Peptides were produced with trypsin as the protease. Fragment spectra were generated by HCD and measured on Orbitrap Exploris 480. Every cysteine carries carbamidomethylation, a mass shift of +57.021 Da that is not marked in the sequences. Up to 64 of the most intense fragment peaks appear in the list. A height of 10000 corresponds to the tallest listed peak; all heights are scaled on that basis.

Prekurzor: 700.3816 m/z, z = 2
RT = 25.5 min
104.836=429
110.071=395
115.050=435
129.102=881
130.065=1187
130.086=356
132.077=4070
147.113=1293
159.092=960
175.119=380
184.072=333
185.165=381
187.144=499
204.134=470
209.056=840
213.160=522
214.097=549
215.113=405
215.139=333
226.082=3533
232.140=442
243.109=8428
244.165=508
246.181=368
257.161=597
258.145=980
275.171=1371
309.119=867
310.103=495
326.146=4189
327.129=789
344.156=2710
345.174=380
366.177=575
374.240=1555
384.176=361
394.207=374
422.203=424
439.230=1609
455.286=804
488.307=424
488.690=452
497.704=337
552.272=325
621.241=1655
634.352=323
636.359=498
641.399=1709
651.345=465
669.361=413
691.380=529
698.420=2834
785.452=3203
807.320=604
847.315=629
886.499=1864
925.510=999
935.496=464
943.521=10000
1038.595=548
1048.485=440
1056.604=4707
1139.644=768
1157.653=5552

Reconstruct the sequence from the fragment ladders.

Since the precursor at m/z 700.3816 has charge 2+, its neutral mass is 1398.749 Da.

For the y series, read from the C-terminus and start from water plus a proton (19.018):
y1 147.113: +128.095 = K
y2 275.171: +128.058 = Q
y3 374.240: +99.069 = V
y(n) 641.399: +267.159 = a stretch that the mass alone does not identify
y(n) 698.420: +57.021 = G
y(n) 785.452: +87.032 = S
y(n) 886.499: +101.047 = T
y(n) 943.521: +57.022 = G
y(n) 1056.604: +113.083 = L/I
y(n) 1157.653: +101.049 = T
MH+ minus the last y ion: 242.10 = a gap consistent with N + Q

b ladder from the N-terminus, baseline proton = 1.007:
b2 243.109: +242.102 = a gap consistent with N + Q
b3 344.156: +101.047 = T

Putting the steps together: [242.102 Da]TLGTSG[267.159 Da]VQK. This is not a full sequence. L is written for L/I.

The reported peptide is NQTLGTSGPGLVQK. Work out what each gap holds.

242.102: NQ, 242.102 by calculation
267.159: PGL, 267.158 by calculation
Total: 1398.747 Da calculated, 1398.749 Da from the precursor.

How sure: very strong, 99%
Assignments: y1+ (147.113) | y2+ (275.171) | y3+ (374.240) | y6+ (641.399) | y7+ (698.420) | y8+ (785.452) | y9+ (886.499) | y10+ (943.521) | y11+ (1056.604) | y12+ (1157.653) | b2+ (243.109) | b3+ (344.156) | y1-H2O+ (129.102) | y1-NH3+ (130.086) | y2-H2O+ (257.161) | y2-NH3+ (258.145) | y10-H2O+ (925.510) | y11-H2O+ (1038.595) | y12-H2O+ (1139.644) | y13-H2O++ (634.352) | b2-NH3+ (226.082) | b3-H2O+ (326.146) | b3-NH3+ (327.129) | b4-H2O+ (439.230) | a2+ (215.113) | precursor-H2O++ (691.380) | internal-LV-CO (185.165) | internal-TL-CO (187.144) | internal-LV (213.160) | internal-TL (215.139)